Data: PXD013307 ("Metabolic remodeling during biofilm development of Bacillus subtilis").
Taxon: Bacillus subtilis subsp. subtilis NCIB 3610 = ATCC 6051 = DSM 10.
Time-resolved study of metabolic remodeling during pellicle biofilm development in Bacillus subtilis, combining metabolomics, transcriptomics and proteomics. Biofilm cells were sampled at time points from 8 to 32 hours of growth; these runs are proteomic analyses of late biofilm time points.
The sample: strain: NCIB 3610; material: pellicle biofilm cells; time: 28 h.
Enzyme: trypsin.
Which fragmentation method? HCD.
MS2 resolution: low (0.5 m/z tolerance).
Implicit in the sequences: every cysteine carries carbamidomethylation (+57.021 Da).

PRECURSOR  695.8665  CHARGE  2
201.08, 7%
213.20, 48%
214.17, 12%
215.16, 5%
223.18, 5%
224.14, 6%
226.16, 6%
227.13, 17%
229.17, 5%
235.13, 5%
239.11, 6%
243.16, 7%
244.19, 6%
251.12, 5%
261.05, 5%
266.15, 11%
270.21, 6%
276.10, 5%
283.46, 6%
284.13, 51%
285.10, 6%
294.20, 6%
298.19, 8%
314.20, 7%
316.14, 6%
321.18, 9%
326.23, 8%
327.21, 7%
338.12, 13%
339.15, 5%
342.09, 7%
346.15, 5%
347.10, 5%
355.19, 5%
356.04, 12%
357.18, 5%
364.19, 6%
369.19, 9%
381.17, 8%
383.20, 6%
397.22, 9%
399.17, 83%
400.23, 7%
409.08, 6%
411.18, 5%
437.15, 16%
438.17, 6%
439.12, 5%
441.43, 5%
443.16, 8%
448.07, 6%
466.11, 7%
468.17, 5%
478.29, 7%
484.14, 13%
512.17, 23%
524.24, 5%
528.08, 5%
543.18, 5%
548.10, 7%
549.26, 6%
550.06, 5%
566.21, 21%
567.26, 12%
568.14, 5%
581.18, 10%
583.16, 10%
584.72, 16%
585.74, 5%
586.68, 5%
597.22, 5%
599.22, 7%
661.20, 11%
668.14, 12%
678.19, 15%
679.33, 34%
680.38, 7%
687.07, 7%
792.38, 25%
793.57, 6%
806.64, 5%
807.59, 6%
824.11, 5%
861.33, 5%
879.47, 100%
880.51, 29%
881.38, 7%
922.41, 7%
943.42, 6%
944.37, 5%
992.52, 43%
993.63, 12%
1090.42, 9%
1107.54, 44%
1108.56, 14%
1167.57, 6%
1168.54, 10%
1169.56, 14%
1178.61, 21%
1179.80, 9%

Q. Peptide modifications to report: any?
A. No, none to report.

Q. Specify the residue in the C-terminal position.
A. Residue: arginine (R).

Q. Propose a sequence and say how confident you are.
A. DPADISLLEVYR, almost certain

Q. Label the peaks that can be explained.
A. 338.12 y2 +YR, 437.15 y3 +V, 566.21 y4 +E, 679.33 y5 +L, 792.38 y6 +L, 397.22 y6++, 879.47 y7 +S, 992.52 y8 +I, 1107.54 y9 +D, 1178.61 y10 +A, 213.20 b2 +DP, 284.13 b3 +A, 399.17 b4 +D, 512.17 b5 +I, 599.22 b6 +S, 321.18 y2-NH3, 266.15 b3-H2O, 381.17 b4-H2O, 581.18 b6-H2O, 484.14 a5, 400.23 b4 isotope, 438.17 y3 isotope, 680.38 y5 isotope, 793.57 y6 isotope, 880.51 y7 isotope, 993.63 y8 isotope, 1108.56 y9 isotope, 1179.80 y10 isotope

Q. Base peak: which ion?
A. The identity of the m/z 879.47 peak is y7: the last 7 residues (SLLEVYR), charge 1+.

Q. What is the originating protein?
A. Putative HTH-type transcriptional regulator YwnA (ywnA, P71036), residues 65 to 76.

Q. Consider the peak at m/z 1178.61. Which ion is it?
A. The ion at m/z 1178.61 is y10, corresponding to the last 10 residues (ADISLLEVYR), charge 1+.

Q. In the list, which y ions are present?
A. y2, y3, y4, y5, y6, y7, y8, y9 and y10.